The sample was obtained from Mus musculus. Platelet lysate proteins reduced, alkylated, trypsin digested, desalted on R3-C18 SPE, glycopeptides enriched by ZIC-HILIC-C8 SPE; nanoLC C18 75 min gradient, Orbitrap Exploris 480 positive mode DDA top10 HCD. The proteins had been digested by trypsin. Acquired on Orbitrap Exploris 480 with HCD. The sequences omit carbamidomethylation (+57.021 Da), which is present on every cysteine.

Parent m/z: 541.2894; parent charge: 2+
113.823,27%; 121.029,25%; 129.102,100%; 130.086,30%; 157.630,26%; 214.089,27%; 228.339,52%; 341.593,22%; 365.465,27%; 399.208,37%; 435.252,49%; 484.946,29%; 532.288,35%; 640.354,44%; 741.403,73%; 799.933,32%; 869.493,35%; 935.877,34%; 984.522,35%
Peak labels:
399.208  y3
640.354  y5
741.403  y6
869.493  y7
435.252  y7++
984.522  y8
532.288  parent-H2O++
Interpretation: PDKTQLHSR (high, 99%)
Error: -3.1 ppm
Backbone bonds with an ion: 5 of 8
Taxon: Mus musculus